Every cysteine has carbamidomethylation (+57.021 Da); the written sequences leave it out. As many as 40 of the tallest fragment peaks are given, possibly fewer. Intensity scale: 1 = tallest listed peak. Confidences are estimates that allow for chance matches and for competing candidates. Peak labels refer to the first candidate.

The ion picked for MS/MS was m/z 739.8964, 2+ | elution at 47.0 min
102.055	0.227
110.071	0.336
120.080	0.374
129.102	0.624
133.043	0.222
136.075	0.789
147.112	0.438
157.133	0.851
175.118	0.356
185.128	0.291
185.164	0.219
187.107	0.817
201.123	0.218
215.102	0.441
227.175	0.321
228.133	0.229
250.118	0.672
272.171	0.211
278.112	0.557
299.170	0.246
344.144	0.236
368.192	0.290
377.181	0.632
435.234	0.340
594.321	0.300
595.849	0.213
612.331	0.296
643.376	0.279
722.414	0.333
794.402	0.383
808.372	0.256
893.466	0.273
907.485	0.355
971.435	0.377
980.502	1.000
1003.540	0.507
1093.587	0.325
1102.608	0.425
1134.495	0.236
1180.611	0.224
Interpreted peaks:
y1	147.112
y7	893.466
y8	980.502
y9	1093.587
y10	1180.611
b2	185.128
b3	299.170
y1-18	129.102
b4-18	368.192
a2	157.133
E immonium	102.055
Y immonium	136.075
Top candidate: AINSLSYNQLVEK (prob. 99%)
Calculated monoisotopic mass: 1477.7777 Da | Precursor error: +0.4 ppm | Share of listed intensity explained: 35% | Bond coverage: 6 of 12 | Source protein: Ubiquitin carboxyl-terminal hydrolase (LOC116299703, A0A6P8IAP9) | Residues: 312-324 | Residues the ladder does not order: A1-I2, Y7-E12

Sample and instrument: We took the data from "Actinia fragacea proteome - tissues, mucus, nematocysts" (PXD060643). Sample origin: Actinia fragacea. Recorded for this sample: material: nematocysts; extract: SDT buffer protein extract, trypsin digest. Protein digestion was performed with trypsin. The instrument in this experiment was Q Exactive HF.